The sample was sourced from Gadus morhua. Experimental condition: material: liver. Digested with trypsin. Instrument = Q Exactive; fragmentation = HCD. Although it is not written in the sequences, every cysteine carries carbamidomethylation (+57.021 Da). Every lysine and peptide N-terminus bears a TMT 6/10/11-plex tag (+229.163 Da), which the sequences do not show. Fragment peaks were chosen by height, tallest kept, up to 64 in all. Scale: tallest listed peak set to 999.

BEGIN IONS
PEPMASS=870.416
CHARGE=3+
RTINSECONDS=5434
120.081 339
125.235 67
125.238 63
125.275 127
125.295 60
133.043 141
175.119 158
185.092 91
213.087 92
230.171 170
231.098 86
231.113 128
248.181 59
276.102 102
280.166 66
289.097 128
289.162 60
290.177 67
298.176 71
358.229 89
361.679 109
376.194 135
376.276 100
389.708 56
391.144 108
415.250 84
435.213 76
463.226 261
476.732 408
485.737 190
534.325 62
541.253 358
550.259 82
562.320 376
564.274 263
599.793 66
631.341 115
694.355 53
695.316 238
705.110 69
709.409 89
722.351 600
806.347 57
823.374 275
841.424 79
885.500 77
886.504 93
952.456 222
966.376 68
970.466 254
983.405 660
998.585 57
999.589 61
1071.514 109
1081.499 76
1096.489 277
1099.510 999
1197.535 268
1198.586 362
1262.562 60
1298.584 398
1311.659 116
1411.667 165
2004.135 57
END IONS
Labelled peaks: 120.081 [F immonium]; 133.043 [C(cam) immonium]; 175.119 [y(1)]; 213.087 [internal TE-H2O]; 230.171 [whole tag]; 231.098 [internal TE]; 289.097 [internal CQ]; 289.162 [y(2)]; 358.229 [b(1)]; 376.194 [y(3)]; 415.250 [b(2)]; 463.226 [y(4)]; 534.325 [a(3)]; 562.320 [b(3)]; 564.274 [y(5)]; 694.355 [a(4)]; 695.316 [y(6)]; 722.351 [b(4)]; 806.347 [y(7)-NH3]; 823.374 [y(7)]; 952.456 [b(6)-H2O]; 966.376 [y(8)-NH3]; 970.466 [b(6)]; 983.405 [y(8)]; 1071.514 [a(7)]; 1081.499 [b(7)-H2O]; 1096.489 [y(9)]; 1099.510 [b(7)]; 1197.535 [y(10)]; 1198.586 [b(8)]; 1298.584 [y(11)]; 1311.659 [b(9)]; 1411.667 [y(12)]
Putative peptide: QGFCFTEVLTTLCQMTSSNR (confidence 99%)
Mods: only the fixed ones
Calculated mass: 2608.2287 Da
Matched intensity: 70%
Cleavages seen: 18 of 19
Source protein: Fibrillin 1 (FBN1, A0A8C5B6V1)
Location: 2368-2387
Protein's organism: Gadus morhua
Residues the ladder does not order: F5-T6